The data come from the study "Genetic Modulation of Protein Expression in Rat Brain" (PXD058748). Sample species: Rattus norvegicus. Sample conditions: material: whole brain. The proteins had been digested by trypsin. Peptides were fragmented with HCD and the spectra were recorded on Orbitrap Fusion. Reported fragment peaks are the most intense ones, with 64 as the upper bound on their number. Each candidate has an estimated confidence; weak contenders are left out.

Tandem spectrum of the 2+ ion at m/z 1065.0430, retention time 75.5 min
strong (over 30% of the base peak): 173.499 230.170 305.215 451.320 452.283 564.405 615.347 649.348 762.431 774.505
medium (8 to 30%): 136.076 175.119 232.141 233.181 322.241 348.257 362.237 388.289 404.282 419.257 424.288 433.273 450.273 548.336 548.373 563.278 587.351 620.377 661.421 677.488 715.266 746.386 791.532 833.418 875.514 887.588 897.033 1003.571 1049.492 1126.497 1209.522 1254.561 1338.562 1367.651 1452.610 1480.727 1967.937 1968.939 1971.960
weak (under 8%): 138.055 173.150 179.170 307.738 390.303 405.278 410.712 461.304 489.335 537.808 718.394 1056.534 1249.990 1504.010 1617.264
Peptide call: [TMTpro]-QTDILQAFSEETTEGR
P(correct): 99%
Lower-ranked matches: -
Modifications: a TMTpro tag on the N-terminus
Calculated monoisotopic mass: 2128.0609 Da
Matched intensity: 27%
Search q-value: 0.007
Taxon: Rattus norvegicus
Order taken from the database: T2-D3, A7-E11, T12-E14
Peak assignments:
175.119  y1
232.141  y2
305.215  intact tag
405.278  a1
433.273  b1
563.278  y5
649.348  b3
762.431  b4
875.514  b5
1003.571  b6
1056.534  parent-NH3(2+)
1126.497  y10
1254.561  y11
1367.651  y12
1480.727  y13